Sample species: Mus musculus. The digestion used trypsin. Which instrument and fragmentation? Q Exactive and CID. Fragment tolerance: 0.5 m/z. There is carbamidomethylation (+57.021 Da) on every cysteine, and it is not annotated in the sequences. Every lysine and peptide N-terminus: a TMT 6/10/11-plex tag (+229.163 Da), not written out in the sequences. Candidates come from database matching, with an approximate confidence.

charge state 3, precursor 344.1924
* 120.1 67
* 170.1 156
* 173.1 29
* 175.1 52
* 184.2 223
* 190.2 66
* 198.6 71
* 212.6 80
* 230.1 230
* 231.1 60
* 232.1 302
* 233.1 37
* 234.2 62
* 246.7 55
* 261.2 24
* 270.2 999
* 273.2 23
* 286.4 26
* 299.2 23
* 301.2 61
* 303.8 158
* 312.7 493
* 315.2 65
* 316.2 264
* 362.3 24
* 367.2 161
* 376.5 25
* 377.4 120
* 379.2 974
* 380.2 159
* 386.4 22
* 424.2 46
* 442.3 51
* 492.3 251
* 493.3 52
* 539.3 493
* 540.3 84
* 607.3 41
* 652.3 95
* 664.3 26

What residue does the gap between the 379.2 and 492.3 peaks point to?
Measured gap 113.1 versus residue mass 113.1: a match to leucine or isoleucine (L/I).

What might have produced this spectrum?
* HGDIFGR 0.99

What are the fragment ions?
b3++ 270.2
y3 379.2
b3 539.3
y2 232.1
y4 492.3
b1++ 184.2
b1 367.2
y3 iso1 380.2
b4 652.3
b3 iso1 540.3
b2++ 212.6
Imm-F 120.1
y3++ 190.2
y4++ 246.7
y1 175.1
y4 iso1 493.3
b2 424.2
y5 607.3
y6 664.3

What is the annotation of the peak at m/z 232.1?
Ion y2 is the peak at m/z 232.1: the last 2 residues (GR), charge 1+.